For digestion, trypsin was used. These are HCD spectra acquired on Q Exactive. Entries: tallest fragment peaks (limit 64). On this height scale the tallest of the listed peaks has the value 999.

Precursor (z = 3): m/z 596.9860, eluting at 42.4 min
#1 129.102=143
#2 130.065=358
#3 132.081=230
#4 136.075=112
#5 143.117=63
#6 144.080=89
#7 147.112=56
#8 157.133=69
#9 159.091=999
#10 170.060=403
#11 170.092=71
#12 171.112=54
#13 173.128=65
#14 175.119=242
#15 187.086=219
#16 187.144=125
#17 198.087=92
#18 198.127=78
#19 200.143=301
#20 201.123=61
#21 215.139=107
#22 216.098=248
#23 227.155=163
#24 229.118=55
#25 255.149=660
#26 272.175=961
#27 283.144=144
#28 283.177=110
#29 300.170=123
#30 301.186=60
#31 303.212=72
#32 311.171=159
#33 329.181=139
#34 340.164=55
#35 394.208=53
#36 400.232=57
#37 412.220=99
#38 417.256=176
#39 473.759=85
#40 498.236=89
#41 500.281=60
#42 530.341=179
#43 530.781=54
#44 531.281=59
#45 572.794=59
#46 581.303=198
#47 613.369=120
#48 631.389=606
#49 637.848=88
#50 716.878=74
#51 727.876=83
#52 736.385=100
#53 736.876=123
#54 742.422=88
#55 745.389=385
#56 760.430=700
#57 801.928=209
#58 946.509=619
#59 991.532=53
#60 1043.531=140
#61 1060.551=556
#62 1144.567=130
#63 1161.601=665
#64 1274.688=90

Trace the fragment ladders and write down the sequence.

Precursor neutral mass is 1787.936 Da (m/z 596.9860, charge state 3+).

From a start of water plus a proton (19.018), the y ions read from the C-terminal end:
y1 175.119: +156.101 = R
y2 303.212: +128.093 = K
y3 417.256: +114.044 = N
y4 530.341: +113.085 = L/I
y5 631.389: +101.048 = T
y6 760.430: +129.041 = E
y7 946.509: +186.079 = W
y8 1060.551: +114.042 = N
y9 1161.601: +101.050 = T
y10 1274.688: +113.087 = L/I
How far from the last y ion to MH+? 514.26 = an unassigned stretch

The steps fix <514.26>LTNWETLNKR, where a mass stands for residues that they leave open. Any L could be I.

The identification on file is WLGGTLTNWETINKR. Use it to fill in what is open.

- WLGGT: calculated 514.254, observed 514.26
The whole peptide comes to 1787.932 Da, against 1787.936 measured.

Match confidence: very high
Peak labels: 143.117 (int. LG-CO) | 159.091 (imm. W) | 171.112 (int. LG) | 175.119 (y1) | 187.144 (int. TL-CO) | 198.087 (int. TN-H2O) | 215.139 (int. TL) | 216.098 (int. TN) | 272.175 (a2) | 300.170 (b2) | 303.212 (y2) | 311.171 (int. LTN-H2O) | 329.181 (int. LTN) | 400.232 (y3-NH3) | 417.256 (y3) | 473.759 (y7++) | 530.341 (y4) | 530.781 (y8++) | 531.281 (y8++ 13C) | 572.794 (y9-NH3++) | 581.303 (y9++) | 631.389 (y5) | 637.848 (y10++) | 716.878 (y12++) | 736.385 (y13-H2O++) | 736.876 (y13-NH3++) | 742.422 (y6-H2O) | 745.389 (y13++) | 760.430 (y6) | 801.928 (y14++) | 946.509 (y7) | 1043.531 (y8-NH3) | 1060.551 (y8) | 1144.567 (y9-NH3) | 1161.601 (y9) | 1274.688 (y10)